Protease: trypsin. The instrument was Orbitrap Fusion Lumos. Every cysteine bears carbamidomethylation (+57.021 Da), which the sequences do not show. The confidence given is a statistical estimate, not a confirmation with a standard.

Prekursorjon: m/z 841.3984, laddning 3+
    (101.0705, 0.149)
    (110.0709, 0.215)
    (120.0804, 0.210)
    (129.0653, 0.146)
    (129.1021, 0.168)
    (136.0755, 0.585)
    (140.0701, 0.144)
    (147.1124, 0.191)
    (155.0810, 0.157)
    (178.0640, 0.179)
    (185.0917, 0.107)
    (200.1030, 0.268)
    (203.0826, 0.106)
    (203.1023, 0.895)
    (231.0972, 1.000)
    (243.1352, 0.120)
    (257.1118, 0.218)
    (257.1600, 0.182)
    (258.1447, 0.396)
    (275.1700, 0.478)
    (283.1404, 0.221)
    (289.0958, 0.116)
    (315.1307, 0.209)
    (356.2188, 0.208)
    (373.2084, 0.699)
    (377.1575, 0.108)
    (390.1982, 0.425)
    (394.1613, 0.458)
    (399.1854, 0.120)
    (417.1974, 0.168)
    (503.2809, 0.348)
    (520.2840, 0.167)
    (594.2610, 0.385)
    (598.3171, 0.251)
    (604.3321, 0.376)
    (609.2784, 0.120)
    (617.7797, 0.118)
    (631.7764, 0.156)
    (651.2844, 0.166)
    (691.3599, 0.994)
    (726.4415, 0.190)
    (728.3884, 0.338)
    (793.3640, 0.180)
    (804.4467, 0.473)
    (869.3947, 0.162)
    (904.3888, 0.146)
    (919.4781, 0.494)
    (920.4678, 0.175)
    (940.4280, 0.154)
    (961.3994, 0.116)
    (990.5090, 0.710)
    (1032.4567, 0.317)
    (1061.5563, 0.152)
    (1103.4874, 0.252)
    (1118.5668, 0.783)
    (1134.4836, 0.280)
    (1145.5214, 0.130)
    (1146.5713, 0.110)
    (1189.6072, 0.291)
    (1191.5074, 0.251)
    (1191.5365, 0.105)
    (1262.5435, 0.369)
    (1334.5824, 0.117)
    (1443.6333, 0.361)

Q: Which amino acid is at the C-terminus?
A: That is lysine (K).

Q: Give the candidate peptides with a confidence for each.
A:
* TEYFAQHEQGAAAGAADISTLDQK (firm)

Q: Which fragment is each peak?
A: 231.0972 b2 | 691.3599 y6 | 203.1023 a2 | 1118.5668 y11 | 990.5090 y9 | 136.0755 imm(Y) | 919.4781 y8 | 275.1700 y2 | 804.4467 y7 | 394.1613 b3 | 390.1982 y3 | 258.1447 y2-NH3 | 594.2610 b5-H2O | 604.3321 y5 | 1262.5435 b11 | 1443.6333 b14-H2O | 503.2809 y4 | 1189.6072 y12 | 1134.4836 b9 | 200.1030 internal AQ | 1191.5074 b10 | 110.0709 imm(H) | 120.0804 imm(F) | 315.1307 internal EQG | 147.1124 y1 | 257.1600 y2-H2O | 129.1021 y1-H2O | 417.1974 internal DIST | 631.7764 b11 2+ | 1061.5563 y10 | 101.0705 imm(Q) | 129.0653 internal GA